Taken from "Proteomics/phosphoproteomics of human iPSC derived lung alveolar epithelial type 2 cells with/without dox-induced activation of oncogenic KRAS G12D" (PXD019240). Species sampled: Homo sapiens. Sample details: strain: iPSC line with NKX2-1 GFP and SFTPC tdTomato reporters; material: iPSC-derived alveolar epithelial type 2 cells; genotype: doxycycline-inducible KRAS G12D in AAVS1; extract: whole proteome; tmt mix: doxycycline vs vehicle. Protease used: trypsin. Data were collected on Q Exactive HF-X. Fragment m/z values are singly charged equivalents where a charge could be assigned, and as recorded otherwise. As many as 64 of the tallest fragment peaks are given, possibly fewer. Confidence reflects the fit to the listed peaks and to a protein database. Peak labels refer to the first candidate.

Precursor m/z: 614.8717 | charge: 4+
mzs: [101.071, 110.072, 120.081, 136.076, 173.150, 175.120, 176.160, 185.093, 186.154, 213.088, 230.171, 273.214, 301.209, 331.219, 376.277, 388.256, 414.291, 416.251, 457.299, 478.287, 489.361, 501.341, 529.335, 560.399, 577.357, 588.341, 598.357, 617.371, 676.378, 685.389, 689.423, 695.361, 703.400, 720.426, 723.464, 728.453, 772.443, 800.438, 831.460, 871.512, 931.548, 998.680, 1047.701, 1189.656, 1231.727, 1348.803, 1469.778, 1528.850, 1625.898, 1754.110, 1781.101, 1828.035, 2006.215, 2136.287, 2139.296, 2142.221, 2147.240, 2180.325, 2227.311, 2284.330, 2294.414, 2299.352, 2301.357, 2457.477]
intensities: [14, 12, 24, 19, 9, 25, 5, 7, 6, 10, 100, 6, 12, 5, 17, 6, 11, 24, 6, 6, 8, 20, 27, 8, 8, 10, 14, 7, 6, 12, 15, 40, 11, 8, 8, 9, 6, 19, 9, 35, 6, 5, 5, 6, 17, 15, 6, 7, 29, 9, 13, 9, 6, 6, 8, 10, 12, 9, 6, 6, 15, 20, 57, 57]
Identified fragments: {"y5": 676.378, "b1 +(tmt)-A": 301.209, "b2 +L": 414.291, "b3 +Y": 577.357, "b5 +IK(tmt)": 1047.701, "b10": 1781.101, "b12 +PQ": 2006.215, "b8-18": 1348.803, "a1": 273.214, "immonium Q": 101.071, "immonium Y": 136.076, "intact tag": 230.171}
Proposed peptide: (tmt)-ALYIK(tmt)STMGK(tmt)PQRLY
Conf.: probable
Mods: a TMT 6/10/11-plex tag on the N-terminus, a TMT 6/10/11-plex tag on K5 and a TMT 6/10/11-plex tag on K10
Molecular formula: C105[13C]12H193N24[15N]3O27S
Cleavages seen: 6 of 14
From protein: Large ribosomal subunit protein uL1 (RPL10A, P62906)
Precursor neutral mass: 2455.458 Da